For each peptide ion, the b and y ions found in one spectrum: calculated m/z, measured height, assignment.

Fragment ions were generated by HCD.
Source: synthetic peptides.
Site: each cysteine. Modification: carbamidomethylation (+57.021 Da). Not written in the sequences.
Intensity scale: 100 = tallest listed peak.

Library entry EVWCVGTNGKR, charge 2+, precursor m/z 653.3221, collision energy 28
175.119  21 (y1)
229.118  12 (b2)
360.235  4 (y3)
415.198  10 (b3)
446.227  10 (y8++)
474.278  8 (y4)
539.267  100 (y9++)
575.228  6 (b4)
575.326  8 (y5)
588.801  8 (y10++)
632.347  87 (y6)
731.416  56 (y7)
891.447  56 (y8)
1077.526  32 (y9)

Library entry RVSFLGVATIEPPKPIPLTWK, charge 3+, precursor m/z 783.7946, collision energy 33
147.113  30 (y1)
333.192  21 (y2)
380.229  15 (b7++)
415.748  10 (b8++)
434.240  13 (y3)
466.272  21 (b9++)
490.277  4 (b4)
540.334  9 (y9++)
588.861  100 (y10++)
603.361  6 (b5)
644.377  49 (y5)
660.383  27 (b6)
759.451  29 (b7)
760.448  14 (y13++)
830.488  32 (b8)
853.504  8 (b16++)
854.513  36 (y7)
931.536  36 (b9)
958.572  6 (b18++)
1044.620  18 (b10)
1079.661  19 (y9)
1173.663  89 (b11)
1176.714  58 (y10)

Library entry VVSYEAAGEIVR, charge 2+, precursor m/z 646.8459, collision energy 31
175.119  10 (y1)
199.144  43 (b2)
274.187  4 (y2)
286.176  13 (b3)
387.271  6 (y3)
516.314  5 (y4)
547.777  3 (y10++)
573.336  30 (y5)
578.282  2 (b5)
644.373  31 (y6)
649.319  2 (b6)
715.410  51 (y7)
720.356  3 (b7)
844.452  49 (y8)
1007.516  23 (y9)
1094.548  100 (y10)
1193.616  4 (y11)

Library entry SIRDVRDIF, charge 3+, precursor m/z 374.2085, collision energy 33
166.086  21 (y1)
201.123  3 (b2)
357.224  2 (b3)
364.214  13 (b6++)
421.728  100 (b7++)
460.751  3 (y7++)
472.251  19 (b4)
478.270  2 (b8++)
517.293  2 (y8++)
550.298  2 (y4)
571.320  2 (b5)

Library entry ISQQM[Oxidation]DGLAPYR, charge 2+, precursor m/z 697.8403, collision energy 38
175.119  29 (y1)
201.123  5 (b2)
329.182  2 (b3)
338.182  6 (y2)
435.235  100 (y3)
457.241  2 (b4)
469.724  1 (y8++)
506.272  66 (y4)
533.753  1 (y9++)
604.276  2 (b5)
619.356  14 (y5)
676.378  81 (y6)
776.324  1 (b7)
791.405  43 (y7)
938.440  14 (y8)
1066.499  9 (y9)
1194.557  1 (y10)
1281.589  2 (y11)

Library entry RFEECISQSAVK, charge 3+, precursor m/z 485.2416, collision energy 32
147.113  64 (y1)
159.113  6 (y3++)
246.181  12 (y2)
304.177  12 (b2)
317.218  7 (y3)
404.250  26 (y4)
433.219  29 (b3)
532.309  18 (y5)
562.262  72 (b4)
619.341  100 (y6)
722.293  78 (b5)
732.425  18 (y7)
835.377  16 (b6)
892.456  8 (y8)

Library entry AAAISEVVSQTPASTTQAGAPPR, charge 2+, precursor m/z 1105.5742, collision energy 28
175.119  13 (y1)
272.172  3 (y2)
327.203  6 (b4)
369.224  62 (y3)
497.283  11 (y5)
543.277  16 (b6)
568.320  7 (y6)
642.346  32 (b7)
696.379  4 (y7)
741.414  17 (b8)
797.426  6 (y8)
828.446  2 (b9)
985.506  11 (y10)
1056.543  4 (y11)
1057.552  18 (b11)
1153.596  100 (y12)
1154.605  28 (b12)
1254.644  46 (y13)
1382.702  17 (y14)
1469.734  50 (y15)
1568.803  24 (y16)
1667.871  6 (y17)

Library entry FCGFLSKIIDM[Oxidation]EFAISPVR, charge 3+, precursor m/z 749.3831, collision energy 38
175.119  36 (y1)
308.106  49 (b2)
365.128  73 (b3)
371.240  32 (y3)
458.272  82 (y4)
512.196  10 (b4)
571.356  66 (y5)
625.280  5 (b5)
642.393  100 (y6)
767.919  4 (y13++)
789.462  66 (y7)
811.435  4 (y14++)
840.407  3 (b7)
918.504  33 (y8)
953.491  11 (b8)
1065.540  14 (y9)
1180.567  15 (y10)
1181.602  10 (b10)
1293.651  14 (y11)
1406.735  10 (y12)
1534.830  2 (y13)

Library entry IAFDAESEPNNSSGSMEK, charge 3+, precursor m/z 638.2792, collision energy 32
147.113  56 (y1)
185.128  88 (b2)
276.155  27 (y2)
332.197  6 (b3)
407.196  14 (y3)
447.224  12 (b4)
494.228  20 (y4)
518.261  13 (b5)
525.730  100 (y10++)
551.249  35 (y5)
647.304  13 (b6)
698.288  8 (y13++)
725.313  54 (y7)
733.807  7 (y14++)
734.336  8 (b7)
791.320  7 (y15++)
839.356  59 (y8)
863.378  11 (b8)
953.399  37 (y9)
1050.452  88 (y10)
1266.527  7 (y12)

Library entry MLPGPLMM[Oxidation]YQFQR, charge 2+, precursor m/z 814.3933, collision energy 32
175.119  12 (y1)
245.132  10 (b2)
450.246  11 (y3)
496.259  9 (b5)
578.305  6 (y4)
615.294  50 (y9++)
643.805  9 (y10++)
692.331  100 (y11++)
741.368  20 (y5)
748.873  5 (y12++)
888.403  19 (y6)
1019.444  33 (y7)
1132.528  8 (y8)
1229.581  10 (y9)
1286.602  21 (y10)
1383.655  15 (y11)

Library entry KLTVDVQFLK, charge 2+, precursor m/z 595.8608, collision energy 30
147.113  17 (y1)
242.186  21 (b2)
260.197  11 (y2)
328.703  1 (b6++)
343.234  5 (b3)
392.732  3 (b7++)
407.265  13 (y3)
442.302  3 (b4)
466.266  2 (b8++)
475.271  1 (y8++)
522.808  1 (b9++)
531.813  1 (y9++)
535.324  9 (y4)
557.329  7 (b5)
634.392  20 (y5)
656.398  5 (b6)
749.419  22 (y6)
784.456  12 (b7)
848.488  21 (y7)
931.525  18 (b8)
949.535  100 (y8)
1044.609  12 (b9)
1062.619  46 (y9)

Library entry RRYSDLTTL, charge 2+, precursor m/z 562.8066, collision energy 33
132.102  3 (y1)
233.150  9 (y2)
282.156  1 (b4++)
313.210  1 (b2)
334.197  1 (y3)
339.670  51 (b5++)
396.212  4 (b6++)
446.735  8 (b7++)
476.273  1 (b3)
484.756  1 (y8++)
497.259  7 (b8++)
562.308  2 (y5)
563.305  100 (b4)
678.332  3 (b5)
791.416  1 (b6)
892.464  1 (b7)

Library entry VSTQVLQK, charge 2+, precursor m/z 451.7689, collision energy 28
147.113  13 (y1)
187.108  30 (b2)
275.171  15 (y2)
308.195  3 (y5++)
358.719  14 (y6++)
388.255  20 (y3)
402.235  2 (y7++)
416.214  10 (b4)
487.324  27 (y4)
515.282  3 (b5)
615.382  23 (y5)
628.366  2 (b6)
716.430  81 (y6)
756.425  1 (b7)
803.462  100 (y7)

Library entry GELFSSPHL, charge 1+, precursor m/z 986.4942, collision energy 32
187.071  4 (b2)
269.161  48 (y2)
300.155  11 (b3)
366.214  100 (y3)
453.246  9 (y4)
540.278  15 (y5)
621.288  3 (b6)
687.346  11 (y6)
800.430  8 (y7)
855.400  10 (b8)